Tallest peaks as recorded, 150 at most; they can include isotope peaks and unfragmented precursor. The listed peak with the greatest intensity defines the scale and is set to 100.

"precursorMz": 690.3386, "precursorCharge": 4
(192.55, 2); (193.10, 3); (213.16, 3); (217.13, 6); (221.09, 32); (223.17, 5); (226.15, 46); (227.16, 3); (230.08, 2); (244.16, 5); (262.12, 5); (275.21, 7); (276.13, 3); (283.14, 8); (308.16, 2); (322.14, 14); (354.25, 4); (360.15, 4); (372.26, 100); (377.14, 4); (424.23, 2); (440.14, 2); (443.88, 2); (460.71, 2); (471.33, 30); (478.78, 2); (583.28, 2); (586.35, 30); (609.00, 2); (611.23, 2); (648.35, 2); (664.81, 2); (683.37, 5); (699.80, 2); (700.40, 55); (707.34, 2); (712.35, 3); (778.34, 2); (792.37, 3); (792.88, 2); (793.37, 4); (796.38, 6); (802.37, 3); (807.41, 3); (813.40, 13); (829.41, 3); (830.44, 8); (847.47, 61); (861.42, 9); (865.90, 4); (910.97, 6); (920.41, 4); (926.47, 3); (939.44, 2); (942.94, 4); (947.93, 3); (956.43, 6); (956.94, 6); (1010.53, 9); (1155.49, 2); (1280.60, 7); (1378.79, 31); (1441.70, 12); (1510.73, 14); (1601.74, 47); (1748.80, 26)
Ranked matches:
* YGTPFDKEPVHGIC[+57.0215]FYFNDVPKK [99%]
Calculated mass: 2757.3261 Da | Precursor mass error: -0.3 ppm | Cleavages seen: 13 of 22 | Stretches of unproven order: Y1-G2, P4-E8, P9-G12
Peaks accounted for: 193.10 is a2; 221.09 is b2; 226.15 is int PK; 227.16 is int PK M+1; 230.08 is int ND; 262.12 is int FN; 275.21 is y2; 322.14 is b3; 354.25 is y3-H2O; 360.15 is int PFD; 372.26 is y3; 377.14 is int FND; 424.23 is y7++; 460.71 is b8-H2O++; 471.33 is y4; 586.35 is y5; 664.81 is b12++; 683.37 is y6-NH3; 700.40 is y6; 707.34 is y11-NH3++; 712.35 is b13-H2O++; 792.37 is b7-NH3; 830.44 is y7-NH3; 847.47 is y7; 865.90 is b15-H2O++; 910.97 is y15++; 920.41 is b8-H2O; 947.93 is b16-NH3++; 956.43 is b16++; 956.94 is b16++ M+1; 1010.53 is y8; 1441.70 is b13; 1601.74 is b14; 1748.80 is b15

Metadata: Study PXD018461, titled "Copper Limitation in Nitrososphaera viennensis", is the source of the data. Sample species: Nitrososphaera viennensis EN76. Sample conditions: strain: EN76; material: cells; treatment: copper limitation (TETA chelator); time: 13 days; extract: TRIzol protein extract. For digestion, trypsin was used. The mass spectrometer used for acquisition was Q Exactive Plus. These are deconvoluted peaks, so an ion of higher charge, the precursor included, can appear at its 1+ m/z.